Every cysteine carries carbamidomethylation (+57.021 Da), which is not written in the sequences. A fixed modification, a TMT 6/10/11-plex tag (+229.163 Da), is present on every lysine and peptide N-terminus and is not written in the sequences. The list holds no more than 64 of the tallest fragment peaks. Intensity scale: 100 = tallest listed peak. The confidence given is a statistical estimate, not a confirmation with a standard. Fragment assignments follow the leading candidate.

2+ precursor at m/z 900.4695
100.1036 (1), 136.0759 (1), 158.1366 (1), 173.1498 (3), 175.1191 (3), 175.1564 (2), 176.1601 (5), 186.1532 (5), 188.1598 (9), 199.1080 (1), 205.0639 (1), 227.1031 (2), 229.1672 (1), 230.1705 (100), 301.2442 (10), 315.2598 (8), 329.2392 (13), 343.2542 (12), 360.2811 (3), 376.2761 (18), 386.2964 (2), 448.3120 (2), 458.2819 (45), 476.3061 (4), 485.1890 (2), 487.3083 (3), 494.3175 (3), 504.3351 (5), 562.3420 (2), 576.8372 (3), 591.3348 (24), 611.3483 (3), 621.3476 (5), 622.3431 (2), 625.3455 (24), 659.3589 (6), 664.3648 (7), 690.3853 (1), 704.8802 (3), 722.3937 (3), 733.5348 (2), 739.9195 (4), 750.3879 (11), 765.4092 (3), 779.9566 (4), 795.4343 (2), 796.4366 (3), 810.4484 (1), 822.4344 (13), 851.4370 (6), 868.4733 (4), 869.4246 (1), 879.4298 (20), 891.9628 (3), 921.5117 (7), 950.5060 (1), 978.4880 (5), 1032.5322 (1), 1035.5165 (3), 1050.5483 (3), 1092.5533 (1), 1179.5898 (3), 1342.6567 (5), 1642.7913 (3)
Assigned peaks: 376.28 (y1) | 504.34 (y2) | 664.36 (y3) | 765.41 (y4) | 822.43 (y5) | 921.51 (y6) | 1050.55 (y7) | 1179.59 (y8) | 1342.66 (y9) | 343.25 (b1) | 458.28 (b2) | 621.35 (b3) | 750.39 (b4) | 879.43 (b5) | 1035.52 (b7) | 487.31 (y2-NH3) | 1032.53 (y7-H2O) | 315.26 (a1) | 722.39 (a4) | 851.44 (a5) | 136.08 (immonium Y) | 230.17 (cleaved tag)
Sequences that fit:
#1 LDYEEVGTCQK - very strong
Modifications: only the fixed ones; Chemical formula: C72[13C]8H128N16[15N]2O26S; Theoretical neutral mass: 1798.9177 Da; Precursor error: +3.7 ppm; Matched intensity: 61%; Cleavages seen: 10 of 10; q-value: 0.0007; Organism: Mus musculus; Measured neutral mass: 1798.924 Da; Residues whose order the peaks leave open: none

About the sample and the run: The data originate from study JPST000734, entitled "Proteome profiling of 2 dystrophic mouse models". The sample was prepared from Mus musculus. Sample details: strain: C57BL/6 background; material: tibialis anterior muscle; health: mixed: healthy and Duchenne muscular dystrophy models; multiplexed genotypes: wild type, mdx, mdx52 (3 mice each); fraction: IEF fraction 25. The sample was digested using trypsin. The mass spectrometer used was Q Exactive, with HCD as the fragmentation method.